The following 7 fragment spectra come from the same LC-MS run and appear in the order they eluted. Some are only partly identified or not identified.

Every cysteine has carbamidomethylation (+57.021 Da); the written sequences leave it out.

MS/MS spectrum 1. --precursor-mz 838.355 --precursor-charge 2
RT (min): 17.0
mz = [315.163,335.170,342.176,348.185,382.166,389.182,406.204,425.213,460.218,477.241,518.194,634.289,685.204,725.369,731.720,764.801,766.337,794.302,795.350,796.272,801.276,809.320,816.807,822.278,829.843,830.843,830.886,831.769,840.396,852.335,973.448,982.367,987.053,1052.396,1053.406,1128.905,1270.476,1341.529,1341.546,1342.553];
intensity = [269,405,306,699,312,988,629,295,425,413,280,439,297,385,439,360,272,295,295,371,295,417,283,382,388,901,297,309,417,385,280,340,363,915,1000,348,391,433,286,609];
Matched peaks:
- 852.335: y7
- 1052.396: y9
- 1341.546: y12
- 335.170: b2
- 406.204: b3
- 477.241: b4
- 315.163: y3-H2O
- 518.194: y9-NH3^2+
- 389.182: b3-NH3
- 460.218: b4-NH3
- 829.843: prec-NH3^2+
- 1053.406: y9 iso1
Interpretation: YK[+43.0058]AAFAECCQAADK, 0.35

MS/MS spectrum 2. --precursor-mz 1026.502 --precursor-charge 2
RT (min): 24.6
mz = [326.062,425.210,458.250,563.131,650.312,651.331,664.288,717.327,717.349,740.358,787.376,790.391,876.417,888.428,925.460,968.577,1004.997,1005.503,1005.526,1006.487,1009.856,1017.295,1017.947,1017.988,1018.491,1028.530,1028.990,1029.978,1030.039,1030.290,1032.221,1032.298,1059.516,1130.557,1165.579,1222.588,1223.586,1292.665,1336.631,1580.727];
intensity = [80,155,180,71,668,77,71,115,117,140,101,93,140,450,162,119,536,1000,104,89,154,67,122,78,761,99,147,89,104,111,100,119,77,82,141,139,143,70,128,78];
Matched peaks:
- 425.210: y3
- 650.312: y5
- 787.376: y6
- 888.428: y7
- 1059.516: y8
- 1222.588: y9
- 740.358: y12^2+
- 925.460: y16^2+
- 458.250: b5
- 717.349: b8
- 1017.988: prec-NH3^2+
- 1223.586: y9 iso1
Interpretation: TTVGVDGSLYK[+43.0058]THPQYSR, 0.40

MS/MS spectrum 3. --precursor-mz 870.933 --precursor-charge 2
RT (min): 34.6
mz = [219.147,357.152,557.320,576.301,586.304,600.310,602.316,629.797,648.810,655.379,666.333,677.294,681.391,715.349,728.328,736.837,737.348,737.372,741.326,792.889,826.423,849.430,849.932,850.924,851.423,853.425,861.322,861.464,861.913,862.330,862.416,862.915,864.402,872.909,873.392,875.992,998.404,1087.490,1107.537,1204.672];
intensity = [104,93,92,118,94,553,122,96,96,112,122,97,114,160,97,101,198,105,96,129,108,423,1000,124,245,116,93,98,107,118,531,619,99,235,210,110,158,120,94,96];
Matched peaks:
- 600.310: y5
- 737.372: y6
- 792.889: y13^2+
- 655.379: b6
- 862.416: prec-NH3^2+
- 862.915: prec-NH3^2+ iso1
Interpretation: GVIVDK[+43.0058]DFSHPQMPK, 0.30

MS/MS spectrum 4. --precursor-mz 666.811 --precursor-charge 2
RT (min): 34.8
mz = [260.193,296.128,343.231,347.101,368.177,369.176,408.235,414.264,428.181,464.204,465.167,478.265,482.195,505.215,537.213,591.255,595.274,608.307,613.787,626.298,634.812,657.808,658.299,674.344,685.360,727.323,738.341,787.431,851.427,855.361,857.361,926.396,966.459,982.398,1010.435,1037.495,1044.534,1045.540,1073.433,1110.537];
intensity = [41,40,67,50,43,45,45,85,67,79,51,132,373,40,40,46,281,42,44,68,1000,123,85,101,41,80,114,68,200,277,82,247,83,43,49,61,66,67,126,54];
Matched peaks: none
Interpretation: unknown

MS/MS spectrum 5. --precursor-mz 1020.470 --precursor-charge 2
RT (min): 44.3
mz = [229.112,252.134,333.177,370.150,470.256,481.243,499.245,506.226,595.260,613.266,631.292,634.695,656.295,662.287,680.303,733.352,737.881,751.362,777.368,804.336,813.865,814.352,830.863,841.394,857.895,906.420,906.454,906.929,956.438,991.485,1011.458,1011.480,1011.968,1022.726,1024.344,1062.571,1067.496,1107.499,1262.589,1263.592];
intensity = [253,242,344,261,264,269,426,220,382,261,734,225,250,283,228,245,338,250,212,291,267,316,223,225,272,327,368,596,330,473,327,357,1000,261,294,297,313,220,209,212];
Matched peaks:
- 333.177: y3
- 991.485: y9
- 1262.589: y12
- 906.420: y17^2+
- 631.292: b6
- 1011.480: prec-H2O^2+
- 1011.968: prec-NH3^2+
- 906.929: y17^2+ iso1
- 1263.592: y12 iso1
Interpretation: EVVSTDFVGDSHSSIFDAK, 0.40

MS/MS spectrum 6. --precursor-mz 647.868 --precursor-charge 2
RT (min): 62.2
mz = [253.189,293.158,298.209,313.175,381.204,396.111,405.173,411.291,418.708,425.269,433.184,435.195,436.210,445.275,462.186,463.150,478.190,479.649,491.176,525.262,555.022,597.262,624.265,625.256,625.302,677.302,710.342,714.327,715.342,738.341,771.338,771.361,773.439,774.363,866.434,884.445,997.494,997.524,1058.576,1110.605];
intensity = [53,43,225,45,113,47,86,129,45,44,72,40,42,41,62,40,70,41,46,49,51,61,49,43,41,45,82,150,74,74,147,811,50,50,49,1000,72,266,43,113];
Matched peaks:
- 381.204: y3
- 714.327: y6
- 771.361: y7
- 884.445: y8
- 997.524: y9
- 1110.605: y10
- 298.209: b3
- 411.291: b4
- 866.434: y8-H2O
- 405.173: int(GFEA)
Interpretation: ALLIIGGFEAYK, 0.90
Chemical formula: C63H99N13O16
Theoretical neutral mass: 1293.7333 Da
Cleavages seen: 6 of 11
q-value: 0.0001

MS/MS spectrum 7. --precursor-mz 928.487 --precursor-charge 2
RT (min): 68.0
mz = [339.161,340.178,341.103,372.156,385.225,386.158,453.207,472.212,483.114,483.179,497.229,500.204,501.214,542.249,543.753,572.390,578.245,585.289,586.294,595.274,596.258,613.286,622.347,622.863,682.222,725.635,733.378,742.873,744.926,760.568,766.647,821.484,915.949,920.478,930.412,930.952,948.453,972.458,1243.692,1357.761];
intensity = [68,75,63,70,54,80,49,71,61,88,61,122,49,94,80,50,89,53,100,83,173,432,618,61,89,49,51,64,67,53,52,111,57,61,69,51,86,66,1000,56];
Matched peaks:
- 821.484: y7
- 1243.692: y11
- 622.347: y11^2+
- 500.204: b6
- 613.286: b7
- 483.179: b6-NH3
- 595.274: b7-H2O
- 596.258: b7-NH3
- 472.212: a6
- 585.289: a7
Interpretation: AANN[+0.9840]GALPPDLSYIVLAR, 0.50; AAN[+0.9840]NGALPPDLSYIVLAR, 0.10
The doubt is over which residue is modified.

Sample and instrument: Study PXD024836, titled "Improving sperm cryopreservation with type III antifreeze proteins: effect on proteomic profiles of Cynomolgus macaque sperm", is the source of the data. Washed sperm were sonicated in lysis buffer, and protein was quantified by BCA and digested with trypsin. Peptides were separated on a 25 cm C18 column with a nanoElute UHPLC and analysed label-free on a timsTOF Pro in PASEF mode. Conditions of this sample: organism: Macaca fascicularis; material: sperm. Cleaved with trypsin. What were the spectra measured on? timsTOF Pro.